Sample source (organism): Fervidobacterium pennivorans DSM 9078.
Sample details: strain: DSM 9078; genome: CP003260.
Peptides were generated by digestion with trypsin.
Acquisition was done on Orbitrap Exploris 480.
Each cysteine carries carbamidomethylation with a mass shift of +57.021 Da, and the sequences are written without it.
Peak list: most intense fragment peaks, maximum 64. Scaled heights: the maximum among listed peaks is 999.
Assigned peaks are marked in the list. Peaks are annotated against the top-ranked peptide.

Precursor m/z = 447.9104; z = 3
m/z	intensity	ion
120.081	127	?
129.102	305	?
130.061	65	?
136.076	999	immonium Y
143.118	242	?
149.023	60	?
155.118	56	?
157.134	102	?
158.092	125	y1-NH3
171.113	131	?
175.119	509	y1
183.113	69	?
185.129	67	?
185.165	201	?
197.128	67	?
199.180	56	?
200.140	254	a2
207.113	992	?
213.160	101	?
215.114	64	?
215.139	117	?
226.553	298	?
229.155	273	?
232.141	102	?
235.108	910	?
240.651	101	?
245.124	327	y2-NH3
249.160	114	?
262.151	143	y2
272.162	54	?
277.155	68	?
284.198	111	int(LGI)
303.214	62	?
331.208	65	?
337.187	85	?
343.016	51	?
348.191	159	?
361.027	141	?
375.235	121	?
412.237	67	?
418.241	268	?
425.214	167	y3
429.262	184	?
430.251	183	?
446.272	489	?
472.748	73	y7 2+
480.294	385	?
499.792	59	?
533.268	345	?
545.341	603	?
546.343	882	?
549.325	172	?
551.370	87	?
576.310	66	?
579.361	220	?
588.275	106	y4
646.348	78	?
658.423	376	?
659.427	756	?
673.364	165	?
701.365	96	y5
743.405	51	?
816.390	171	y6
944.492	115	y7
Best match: NLGIKDLYYSR
Probability: 99%
Mods: none; Backbone bonds with an ion: 7 of 10; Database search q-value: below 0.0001; Residues whose order the peaks leave open: N1-I4
Further peaks fit a co-eluting peptide: ELVRVPLDSVGR, 3+, precursor 447.26. Ions: y2 232.141 | y3 331.208 | y4 418.241 | y5 533.268 | y6 646.348 | y7 743.405